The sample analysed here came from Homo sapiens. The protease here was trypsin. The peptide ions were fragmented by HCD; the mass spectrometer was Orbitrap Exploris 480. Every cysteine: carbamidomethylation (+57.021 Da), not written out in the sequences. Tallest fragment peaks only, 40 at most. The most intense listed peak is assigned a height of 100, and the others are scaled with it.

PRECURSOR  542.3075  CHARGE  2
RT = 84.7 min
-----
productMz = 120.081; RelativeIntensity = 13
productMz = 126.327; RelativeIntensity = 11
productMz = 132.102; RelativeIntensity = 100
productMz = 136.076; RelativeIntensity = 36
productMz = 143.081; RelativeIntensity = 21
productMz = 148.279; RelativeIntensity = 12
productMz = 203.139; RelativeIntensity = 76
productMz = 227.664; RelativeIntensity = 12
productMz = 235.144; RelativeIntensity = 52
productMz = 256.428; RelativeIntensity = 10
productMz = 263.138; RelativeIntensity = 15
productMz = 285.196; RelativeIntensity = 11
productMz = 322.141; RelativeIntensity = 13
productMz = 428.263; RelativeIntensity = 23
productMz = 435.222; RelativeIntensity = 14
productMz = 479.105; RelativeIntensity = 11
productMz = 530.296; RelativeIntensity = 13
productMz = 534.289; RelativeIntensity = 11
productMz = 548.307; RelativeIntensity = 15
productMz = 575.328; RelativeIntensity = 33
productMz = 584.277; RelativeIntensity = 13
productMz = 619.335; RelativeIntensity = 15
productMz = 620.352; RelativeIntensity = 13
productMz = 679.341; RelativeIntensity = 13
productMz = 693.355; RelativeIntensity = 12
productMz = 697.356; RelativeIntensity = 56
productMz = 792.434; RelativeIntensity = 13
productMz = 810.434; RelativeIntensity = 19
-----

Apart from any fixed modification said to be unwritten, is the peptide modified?
No reportable modification.

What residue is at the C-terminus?
The residue is leucine or isoleucine (L/I).

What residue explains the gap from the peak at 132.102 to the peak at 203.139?
The step is 71.037; alanine (A) has residue mass 71.037 and matches it.

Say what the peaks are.
y1 +L 132.102, y2 +A 203.139, b2 +YV 263.138, b5 +ASY 584.277, b6 +L 697.356, b7 +L 810.434, b6-H2O 679.341, b7-H2O 792.434, a2 235.144, internal AA 143.081, internal ASY 322.141, internal ASYL 435.222, Imm-Y 136.076

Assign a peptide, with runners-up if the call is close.
YVASYLLAAL (prob. 99%)